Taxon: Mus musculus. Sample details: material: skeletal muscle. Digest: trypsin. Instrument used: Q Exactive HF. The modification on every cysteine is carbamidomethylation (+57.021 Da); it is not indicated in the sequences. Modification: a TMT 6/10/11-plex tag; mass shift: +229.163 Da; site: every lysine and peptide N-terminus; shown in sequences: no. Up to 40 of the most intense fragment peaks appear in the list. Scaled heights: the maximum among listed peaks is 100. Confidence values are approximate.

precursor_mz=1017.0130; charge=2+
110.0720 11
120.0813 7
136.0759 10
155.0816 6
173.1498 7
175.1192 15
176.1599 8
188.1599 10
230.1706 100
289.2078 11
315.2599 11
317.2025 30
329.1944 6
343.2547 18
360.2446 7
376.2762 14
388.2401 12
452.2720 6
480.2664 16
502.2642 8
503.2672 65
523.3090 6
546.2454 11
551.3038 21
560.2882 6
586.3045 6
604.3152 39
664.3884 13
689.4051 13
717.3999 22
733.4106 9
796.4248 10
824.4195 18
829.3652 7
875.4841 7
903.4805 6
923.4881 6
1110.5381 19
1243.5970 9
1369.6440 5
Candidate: SYALCVPLAPGEGCGPR
Probability correct: 99%
Other contenders: none
Molecular formula: C85[13C]4H142N23[15N]O26S2
Precursor error: +2.0 ppm
Share of listed intensity explained: 51%
Bond coverage: 10 of 16
Measured neutral mass: 2032.011 Da
Order not fixed by the main ion series: P7-A9, P10-E12, G13-C14, G15-P16
Peak labels:
110.0720 11 n/a
120.0813 7 n/a
136.0759 10 immonium Y
155.0816 6 n/a
173.1498 7 n/a
175.1192 15 y_1+
176.1599 8 n/a
188.1599 10 n/a
230.1706 100 intact tag
289.2078 11 a_1+
315.2599 11 n/a
317.2025 30 b_1+
329.1944 6 y_3+
343.2547 18 n/a
360.2446 7 n/a
376.2762 14 n/a
388.2401 12 n/a
452.2720 6 a_2+
480.2664 16 b_2+
502.2642 8 n/a
503.2672 65 n/a
523.3090 6 a_3+
546.2454 11 y_5+
551.3038 21 b_3+
560.2882 6 n/a
586.3045 6 n/a
604.3152 39 n/a
664.3884 13 b_4+
689.4051 13 n/a
717.3999 22 n/a
733.4106 9 n/a
796.4248 10 a_5+
824.4195 18 b_5+
829.3652 7 y_8+
875.4841 7 n/a
903.4805 6 n/a
923.4881 6 b_6+
1110.5381 19 y_11+
1243.5970 9 n/a
1369.6440 5 y_13+